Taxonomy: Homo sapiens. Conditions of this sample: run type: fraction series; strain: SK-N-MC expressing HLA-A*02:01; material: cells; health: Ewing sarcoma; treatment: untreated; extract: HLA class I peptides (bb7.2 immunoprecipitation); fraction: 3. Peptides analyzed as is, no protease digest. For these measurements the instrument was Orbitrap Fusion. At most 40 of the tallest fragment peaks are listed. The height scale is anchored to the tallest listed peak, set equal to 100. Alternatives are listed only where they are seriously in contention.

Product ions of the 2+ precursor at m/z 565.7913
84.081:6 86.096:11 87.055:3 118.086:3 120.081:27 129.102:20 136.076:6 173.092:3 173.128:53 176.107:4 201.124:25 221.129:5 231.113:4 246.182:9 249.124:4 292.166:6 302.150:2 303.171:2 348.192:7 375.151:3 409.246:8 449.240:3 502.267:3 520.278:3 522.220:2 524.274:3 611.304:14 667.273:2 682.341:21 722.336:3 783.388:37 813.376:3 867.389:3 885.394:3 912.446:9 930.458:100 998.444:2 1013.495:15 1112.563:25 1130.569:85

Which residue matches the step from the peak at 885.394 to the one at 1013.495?
With a residue mass of 128.095, lysine (K) matches the gap of 128.101.

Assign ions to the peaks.
118.086 (y1); 246.182 (y2); 409.246 (y3); 524.274 (y4); 611.304 (y5); 682.341 (y6); 783.388 (y7); 930.458 (y8); 201.124 (b2); 348.192 (b3); 449.240 (b4); 520.278 (b5); 722.336 (b7); 885.394 (b8); 1013.495 (b9); 912.446 (y8-H2O); 502.267 (b5-H2O); 867.389 (b8-H2O); 173.128 (a2); 1130.569 (precursor); 173.092 (int TA); 221.129 (int FT-CO); 231.113 (int FT-H2O); 249.124 (int FT); 292.166 (int YK); 375.151 (int TASD); 84.081 (immonium K-NH3); 86.096 (immonium L/I); 120.081 (immonium F); 136.076 (immonium Y)

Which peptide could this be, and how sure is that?
SLFTASDYKV
P(correct): 0.99

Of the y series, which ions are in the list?
y1, y2, y3, y4, y5, y6, y7 and y8.

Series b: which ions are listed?
b2, b3, b4, b5, b7, b8 and b9.